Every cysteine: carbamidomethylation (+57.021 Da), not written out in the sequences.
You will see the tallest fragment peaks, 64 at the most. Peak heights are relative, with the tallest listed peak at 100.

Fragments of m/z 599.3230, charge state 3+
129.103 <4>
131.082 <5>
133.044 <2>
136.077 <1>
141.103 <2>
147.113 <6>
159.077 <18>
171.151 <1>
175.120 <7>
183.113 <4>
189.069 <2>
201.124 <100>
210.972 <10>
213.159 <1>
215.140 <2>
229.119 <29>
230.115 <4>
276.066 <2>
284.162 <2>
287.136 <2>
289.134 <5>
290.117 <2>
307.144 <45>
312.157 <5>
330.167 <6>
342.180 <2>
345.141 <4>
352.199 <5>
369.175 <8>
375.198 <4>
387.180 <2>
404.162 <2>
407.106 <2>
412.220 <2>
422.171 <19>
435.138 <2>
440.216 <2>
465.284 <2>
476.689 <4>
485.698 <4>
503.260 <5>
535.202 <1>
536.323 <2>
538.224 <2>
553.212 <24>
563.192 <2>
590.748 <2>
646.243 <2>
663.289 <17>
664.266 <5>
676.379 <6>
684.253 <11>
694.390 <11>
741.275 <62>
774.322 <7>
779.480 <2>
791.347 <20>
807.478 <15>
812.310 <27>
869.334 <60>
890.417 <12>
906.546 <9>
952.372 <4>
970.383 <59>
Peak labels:
imm. C(cam)	133.04
y1	175.12
b2	215.14
y2-NH3	287.14
b3	352.20
y3	375.20
b4	465.28
y4	503.26
b5	536.32
y5	663.29
b7-H2O	676.38
b7	694.39
y6-NH3	774.32
a8	779.48
y6	791.35
b8	807.48
y7	890.42
b9	906.55
Candidates:
- ITHIATGIVVQCQAER (99%)
Modified residues: only the fixed ones | Formula: C76H130N24O24S | Source protein: Peptide chain release factor 2 (prfB, Q57DJ3) | Location: 207-222 | Precursor neutral mass: 1794.947 Da | Residues the ladder does not order: I1-T2, T6-G7, A14-E15
Probably co-isolated: DLTGAGMMDCK, charge 2, m/z 599.75; its peaks: y1 147.11, b2 229.12, y2 307.14, b3 330.17, y3 422.17, y4 553.21, y5 684.25, y6 741.28, y7 812.31, y8 869.33, y9 970.38

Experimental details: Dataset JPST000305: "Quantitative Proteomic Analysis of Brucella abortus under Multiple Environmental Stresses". The biological material was derived from Brucella abortus. Experimental condition: strain: 104-M; material: cells. The digest was prepared with trypsin. The instrument used was Q Exactive.